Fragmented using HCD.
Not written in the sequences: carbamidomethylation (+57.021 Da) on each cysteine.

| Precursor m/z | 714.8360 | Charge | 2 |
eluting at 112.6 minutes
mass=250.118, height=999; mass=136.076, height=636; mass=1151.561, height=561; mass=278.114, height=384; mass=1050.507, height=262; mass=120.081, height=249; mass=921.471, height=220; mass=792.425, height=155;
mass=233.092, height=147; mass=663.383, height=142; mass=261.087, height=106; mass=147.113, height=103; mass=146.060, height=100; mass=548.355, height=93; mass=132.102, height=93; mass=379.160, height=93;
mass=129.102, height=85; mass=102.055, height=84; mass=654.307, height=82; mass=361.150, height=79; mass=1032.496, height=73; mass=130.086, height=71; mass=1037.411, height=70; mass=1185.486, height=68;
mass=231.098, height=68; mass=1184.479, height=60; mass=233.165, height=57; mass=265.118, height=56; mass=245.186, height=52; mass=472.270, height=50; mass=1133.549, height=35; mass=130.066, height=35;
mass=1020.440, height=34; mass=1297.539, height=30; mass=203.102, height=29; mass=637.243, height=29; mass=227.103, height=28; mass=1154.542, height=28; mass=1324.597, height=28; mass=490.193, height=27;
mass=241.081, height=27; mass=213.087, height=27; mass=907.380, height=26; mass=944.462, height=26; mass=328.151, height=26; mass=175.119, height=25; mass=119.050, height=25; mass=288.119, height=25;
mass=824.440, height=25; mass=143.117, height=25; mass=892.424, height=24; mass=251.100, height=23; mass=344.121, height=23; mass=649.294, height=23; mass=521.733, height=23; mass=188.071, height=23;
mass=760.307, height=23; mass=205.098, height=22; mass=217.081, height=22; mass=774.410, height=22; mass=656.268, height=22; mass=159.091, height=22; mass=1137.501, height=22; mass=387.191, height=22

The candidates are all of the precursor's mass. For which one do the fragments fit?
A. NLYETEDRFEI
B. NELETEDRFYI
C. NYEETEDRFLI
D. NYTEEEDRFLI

NYTEEEDRFLI (D). Ion types: b and y; matched: 2 for A, 2 for B, 11 for C and 14 for D.

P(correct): 0.99
Identified fragments:
250.118 → a2
136.076 → immonium Y
1151.561 → y9
278.114 → b2
1050.507 → y8
120.081 → immonium F
921.471 → y7
792.425 → y6
663.383 → y5
261.087 → b2-NH3
548.355 → y4
132.102 → y1
379.160 → b3
102.055 → immonium E
361.150 → b3-H2O
1032.496 → y8-H2O
1037.411 → b8
1185.486 → b9 13C
231.098 → TE internal
1184.479 → b9
265.118 → YT internal
245.186 → y2
1133.549 → y9-H2O
203.102 → TE-CO internal
637.243 → b5
490.193 → b4-H2O
213.087 → TE-H2O internal
649.294 → b10(2+)
774.410 → y6-H2O